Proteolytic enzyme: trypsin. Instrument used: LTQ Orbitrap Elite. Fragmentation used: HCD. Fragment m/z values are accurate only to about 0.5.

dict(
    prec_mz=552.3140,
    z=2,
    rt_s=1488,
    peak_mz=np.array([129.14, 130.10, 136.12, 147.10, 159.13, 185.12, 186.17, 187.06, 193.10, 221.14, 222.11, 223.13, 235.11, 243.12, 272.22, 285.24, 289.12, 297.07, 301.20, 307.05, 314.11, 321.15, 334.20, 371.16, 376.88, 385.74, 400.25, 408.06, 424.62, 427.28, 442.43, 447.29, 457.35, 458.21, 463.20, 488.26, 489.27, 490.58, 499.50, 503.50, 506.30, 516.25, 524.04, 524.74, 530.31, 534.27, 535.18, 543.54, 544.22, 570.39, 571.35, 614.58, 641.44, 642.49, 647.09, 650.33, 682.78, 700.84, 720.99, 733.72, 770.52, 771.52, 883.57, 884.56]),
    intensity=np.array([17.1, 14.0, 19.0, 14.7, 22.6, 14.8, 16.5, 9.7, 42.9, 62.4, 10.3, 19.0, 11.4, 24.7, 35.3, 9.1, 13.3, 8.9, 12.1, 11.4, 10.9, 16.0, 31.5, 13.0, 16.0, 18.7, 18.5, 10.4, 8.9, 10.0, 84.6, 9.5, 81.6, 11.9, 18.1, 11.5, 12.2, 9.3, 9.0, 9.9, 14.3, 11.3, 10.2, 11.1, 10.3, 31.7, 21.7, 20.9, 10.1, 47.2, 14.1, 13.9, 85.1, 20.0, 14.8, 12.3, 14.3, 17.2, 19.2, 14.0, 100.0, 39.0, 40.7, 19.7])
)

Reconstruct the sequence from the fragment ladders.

Precursor (2+) at m/z 552.3140: neutral mass 1102.613 Da.

Here is the y series, read from the C-terminus and starting from water plus a proton (19.018):
y2 272.22: +253.20 = a gap that could be P + R
y3 400.25: +128.03 = K/Q
y4 457.35: +57.10 = G
y5 570.39: +113.04 = L/I
y6 641.44: +71.05 = A
y7 770.52: +129.08 = E
y8 883.57: +113.05 = L/I
What remains between the final y ion and the whole peptide (MH+)? 220.05 = a gap that could be G + Y

b series | from N-terminus | start H+ (1.007):
b2 221.14: +220.13 = a gap that could be G + Y
b3 334.20: +113.06 = L/I
b4 463.20: +129.00 = E
b5 534.27: +71.07 = A

That gives (220.13 Da)LEALG(K/Q)(253.20 Da); these steps do not settle the rest. Each L may be isoleucine.

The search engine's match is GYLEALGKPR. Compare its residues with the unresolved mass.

- GY: calculated 220.085, observed 220.13
- PR: calculated 253.154, observed 253.20
Its calculated mass is 1102.613 Da, and the precursor gives 1102.613.

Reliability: 99%
What each peak is: 272.22 y2, 400.25 y3, 457.35 y4, 570.39 y5, 641.44 y6, 770.52 y7, 385.74 y7(2+), 883.57 y8, 442.43 y8(2+), 524.04 y9(2+), 221.14 b2, 334.20 b3, 463.20 b4, 534.27 b5, 516.25 b5-18, 193.10 a2, 543.54 precursor-18(2+), 136.12 Y immonium, 458.21 y4 13C, 571.35 y5 13C, 642.49 y6 13C, 771.52 y7 13C, 884.56 y8 13C